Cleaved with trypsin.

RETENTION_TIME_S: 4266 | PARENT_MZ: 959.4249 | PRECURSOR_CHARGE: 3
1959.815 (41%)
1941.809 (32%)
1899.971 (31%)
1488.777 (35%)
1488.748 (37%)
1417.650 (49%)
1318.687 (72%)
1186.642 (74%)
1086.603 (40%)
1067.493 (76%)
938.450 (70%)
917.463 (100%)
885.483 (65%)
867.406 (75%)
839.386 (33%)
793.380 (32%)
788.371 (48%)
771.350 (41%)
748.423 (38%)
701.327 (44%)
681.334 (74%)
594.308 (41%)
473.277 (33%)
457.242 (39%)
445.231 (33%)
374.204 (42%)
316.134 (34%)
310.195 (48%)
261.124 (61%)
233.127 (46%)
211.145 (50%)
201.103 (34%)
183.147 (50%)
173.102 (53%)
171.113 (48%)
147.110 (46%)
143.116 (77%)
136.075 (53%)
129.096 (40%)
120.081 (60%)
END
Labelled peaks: immonium F at 120.081, immonium Y at 136.075, y1+ at 147.110, internal PI-CO at 183.147, internal PI at 211.145, a2+ at 233.127, b2+ at 261.124, b3+ at 374.204, y3+ at 457.242, b4+ at 473.277, y4+ at 594.308, y5+ at 681.334, y6+ at 867.406, b8+ at 917.463, y7+ at 938.450, y8+ at 1067.493, y15-H2O+ at 1941.809, y15+ at 1959.815
Candidate: YPIVSIEDPFAEDDW[+31.9898]EAWSHFYK 80% or something else 20%